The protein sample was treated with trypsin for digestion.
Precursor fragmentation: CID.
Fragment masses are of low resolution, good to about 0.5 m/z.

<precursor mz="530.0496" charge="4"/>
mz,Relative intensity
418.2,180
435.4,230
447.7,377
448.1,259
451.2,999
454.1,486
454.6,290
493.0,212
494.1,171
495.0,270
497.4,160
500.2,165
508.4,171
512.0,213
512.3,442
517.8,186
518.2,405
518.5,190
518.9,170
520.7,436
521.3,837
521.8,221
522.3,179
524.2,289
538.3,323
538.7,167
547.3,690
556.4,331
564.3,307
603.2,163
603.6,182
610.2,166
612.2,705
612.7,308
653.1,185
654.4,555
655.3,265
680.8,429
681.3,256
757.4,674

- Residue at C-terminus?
  That is lysine (K).

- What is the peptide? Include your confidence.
  (tmtpro)-LEPLHFLQC(cam)HSK(tmtpro) (prob. 0.99)

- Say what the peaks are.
  451.2	y1+
521.3	b6++
612.2	y7++
547.3	b2+
757.4	b4+
680.8	y8++
447.7	b5++
538.3	y2+
418.2	b1+
538.7	y6++

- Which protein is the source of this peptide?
  Leucine-rich repeat and WD repeat-containing protein 1 (LRWD1, Q9UFC0), residues 273 to 284.

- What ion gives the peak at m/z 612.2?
  What appears at m/z 612.2 is y7++, namely the last 7 residues (FLQCHSK), charge 2+.

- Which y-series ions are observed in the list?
  y1, y2, y6, y7 and y8.